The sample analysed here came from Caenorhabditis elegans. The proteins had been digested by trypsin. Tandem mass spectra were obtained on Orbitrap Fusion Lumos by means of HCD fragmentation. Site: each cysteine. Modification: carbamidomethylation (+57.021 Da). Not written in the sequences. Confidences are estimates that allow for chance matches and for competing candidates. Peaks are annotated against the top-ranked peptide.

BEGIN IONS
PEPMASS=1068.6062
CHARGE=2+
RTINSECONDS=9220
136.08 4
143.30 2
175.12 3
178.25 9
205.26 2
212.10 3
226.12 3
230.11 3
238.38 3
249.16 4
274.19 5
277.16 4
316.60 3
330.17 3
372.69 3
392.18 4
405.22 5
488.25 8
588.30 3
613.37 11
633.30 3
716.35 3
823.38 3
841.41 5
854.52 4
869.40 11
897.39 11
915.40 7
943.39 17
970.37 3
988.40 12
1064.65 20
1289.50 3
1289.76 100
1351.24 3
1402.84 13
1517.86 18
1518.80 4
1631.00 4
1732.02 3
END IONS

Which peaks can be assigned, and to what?
  175.12 y1 +R
  274.19 y2 +V
  613.37 y5 +PLE
  854.52 y8 +GAL
  1064.65 y10 +PL
  1289.76 y12 +PQ
  1402.84 y13 +L
  1517.86 y14 +D
  1732.02 y16 +TI
  277.16 b2 +YL
  405.22 b3 +Q
  488.25 b4-H2O
  716.35 b6-H2O
  249.16 a2
  212.10 int. QT-H2O
  226.12 int. PQ
  230.11 int. QT
  330.17 int. TID
  136.08 Imm-Y

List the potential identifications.
YLQTIDLPQPLGALPLEVR [99%]

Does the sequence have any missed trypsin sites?
Missed cleavages: none.

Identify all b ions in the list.
b2 and b3.

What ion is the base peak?
That's y12 at m/z 1289.76, in other words the last 12 residues (PQPLGALPLEVR), charge 1+.

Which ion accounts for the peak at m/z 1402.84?
Peak m/z 1402.84 -> y13: the last 13 residues (LPQPLGALPLEVR), charge 1+.